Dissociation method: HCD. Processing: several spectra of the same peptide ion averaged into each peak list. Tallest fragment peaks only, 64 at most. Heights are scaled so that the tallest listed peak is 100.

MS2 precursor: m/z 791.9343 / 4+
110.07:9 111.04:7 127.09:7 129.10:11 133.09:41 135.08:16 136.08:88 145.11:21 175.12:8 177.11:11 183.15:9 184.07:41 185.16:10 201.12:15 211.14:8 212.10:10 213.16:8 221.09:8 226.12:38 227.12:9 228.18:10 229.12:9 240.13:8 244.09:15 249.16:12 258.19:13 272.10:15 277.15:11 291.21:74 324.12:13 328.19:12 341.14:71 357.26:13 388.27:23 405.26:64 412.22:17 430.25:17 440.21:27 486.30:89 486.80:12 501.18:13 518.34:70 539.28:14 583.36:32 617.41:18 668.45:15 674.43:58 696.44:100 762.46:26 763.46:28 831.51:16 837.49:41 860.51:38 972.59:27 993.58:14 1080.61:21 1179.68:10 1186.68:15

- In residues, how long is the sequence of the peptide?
  Residue count: 26.

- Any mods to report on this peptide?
  Yes. Reportable: an iTRAQ 4-plex tag on the N-terminus, carbamidomethylation on C12 and an iTRAQ 4-plex tag on K26.

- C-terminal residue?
  Lysine (K)

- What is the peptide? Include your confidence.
    (+144.10)-LVEPIYLVDISC(+57.02)PQDVVSGVYGVLNK(+144.10): 0.99

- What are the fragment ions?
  {"696.44": "b(5)", "486.30": "b(3)", "136.08": "immonium Y", "291.21": "y(1)", "341.14": "internal PQD", "518.34": "y(3)", "405.26": "y(2)", "674.43": "y(5)", "837.49": "y(6)", "226.12": "internal PQ", "583.36": "b(4)", "972.59": "b(7)", "440.21": "internal PQDV", "145.11": "intact tag", "1080.61": "y(9)", "617.41": "y(4)", "668.45": "a(5)", "201.12": "internal IS", "244.09": "internal QD", "1186.68": "b(9)", "539.28": "internal PQDVV", "993.58": "y(8)", "357.26": "b(2)", "501.18": "internal C(+57.02)PQD", "258.19": "b(1)", "249.16": "internal IY-28", "328.19": "internal LVD", "277.15": "internal IY", "185.16": "internal LV-28", "1179.68": "y(10)", "227.12": "internal PQ 13C", "183.15": "internal PI-28", "229.12": "internal VE", "213.16": "internal LV", "211.14": "internal PI", "221.09": "internal YG"}

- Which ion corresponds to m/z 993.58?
  Peak at m/z 993.58, assigned y(8): the last 8 residues (GVYGVLNK), charge 1+.

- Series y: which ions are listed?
  y1, y2, y3, y4, y5, y6, y8, y9 and y10.

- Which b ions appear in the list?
  b1, b2, b3, b4, b5, b7 and b9.